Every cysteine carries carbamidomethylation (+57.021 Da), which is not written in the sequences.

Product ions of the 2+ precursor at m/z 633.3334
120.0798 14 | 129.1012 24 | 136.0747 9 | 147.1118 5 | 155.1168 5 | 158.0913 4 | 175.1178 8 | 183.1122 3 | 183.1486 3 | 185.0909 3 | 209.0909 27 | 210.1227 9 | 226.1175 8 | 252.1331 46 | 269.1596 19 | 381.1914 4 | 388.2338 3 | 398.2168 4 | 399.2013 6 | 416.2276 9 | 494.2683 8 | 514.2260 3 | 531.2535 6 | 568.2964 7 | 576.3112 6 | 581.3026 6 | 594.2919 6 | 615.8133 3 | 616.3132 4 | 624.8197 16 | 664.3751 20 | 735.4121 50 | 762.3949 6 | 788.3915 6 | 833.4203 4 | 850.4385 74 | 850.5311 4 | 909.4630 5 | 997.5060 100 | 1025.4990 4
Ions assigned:
| m/z | ion |
|---|---|
| 175.1178 | y1 |
| 494.2683 | y4 |
| 664.3751 | y6 |
| 735.4121 | y7 |
| 850.4385 | y8 |
| 997.5060 | y9 |
| 269.1596 | b2 |
| 416.2276 | b3 |
| 531.2535 | b4 |
| 158.0913 | y1-17 |
| 252.1331 | b2-17 |
| 398.2168 | b3-18 |
| 399.2013 | b3-17 |
| 514.2260 | b4-17 |
| 388.2338 | a3 |
| 624.8197 | precursor-17^2 |
| 120.0798 | immonium F |
Suggested sequence: [Delta:H(2)C(2)]-NKFDAGLAFTR, probability 80%; else something else, probability 20%
Observed mass: 1264.652 Da

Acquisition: The sample is from Flavobacterium johnsoniae UW101. Sample conditions: strain: UW101; extract: SDS-PAGE gel bands, trypsin digest. Digestion protease: trypsin. Which instrument? Orbitrap Fusion Lumos.